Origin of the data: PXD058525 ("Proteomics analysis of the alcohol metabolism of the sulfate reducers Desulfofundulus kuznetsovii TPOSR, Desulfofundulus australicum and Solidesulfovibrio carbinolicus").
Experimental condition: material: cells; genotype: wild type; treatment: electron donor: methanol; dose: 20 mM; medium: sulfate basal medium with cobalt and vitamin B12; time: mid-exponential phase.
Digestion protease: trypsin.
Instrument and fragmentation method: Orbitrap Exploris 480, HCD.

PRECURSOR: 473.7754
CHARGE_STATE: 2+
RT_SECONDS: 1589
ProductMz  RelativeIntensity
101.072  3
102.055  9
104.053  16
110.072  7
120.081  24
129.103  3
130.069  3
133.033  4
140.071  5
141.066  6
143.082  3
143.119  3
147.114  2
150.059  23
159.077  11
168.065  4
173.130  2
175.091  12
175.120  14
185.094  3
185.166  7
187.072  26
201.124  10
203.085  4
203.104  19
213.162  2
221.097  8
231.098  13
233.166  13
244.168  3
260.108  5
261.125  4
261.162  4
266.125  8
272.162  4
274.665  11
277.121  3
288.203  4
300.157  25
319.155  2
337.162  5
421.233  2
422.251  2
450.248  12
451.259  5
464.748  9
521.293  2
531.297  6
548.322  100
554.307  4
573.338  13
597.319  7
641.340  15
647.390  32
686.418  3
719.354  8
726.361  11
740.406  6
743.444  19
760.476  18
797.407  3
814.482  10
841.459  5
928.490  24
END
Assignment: GEIVPYIR
Confidence in the match: secure, 99%
Competing matches: none
Mods: none
Formula: C44H71N11O12
Matched intensity: 45%
Backbone bonds with an ion: 5 of 7
Source protein: Chemotaxis protein CheA (C3Y92_01645, A0A4V0YQE4)
Neutral mass: 945.536 Da
Order not shown by the fragments: G1-E2, P5-Y6
Explained peaks: y_1 at 175.120, y_2 at 288.203, y_4 at 548.322, y_4++ at 274.665, y_5 at 647.390, y_6 at 760.476, b_2 at 187.072, b_3 at 300.157, y_4-NH3 at 531.297, y_6-NH3 at 743.444, a_2 at 159.077, a_3 at 272.162, internal IV-CO at 185.166, internal IV at 213.162, internal PY at 261.125, immonium E at 102.055
Apparently also in the isolation window: TEFISTVSHELR/3 at m/z 473.58, with b_2 at 231.098, y_4 at 554.307, y_5 at 641.340, y_6 at 740.406, y_7 at 841.459, y_8 at 928.490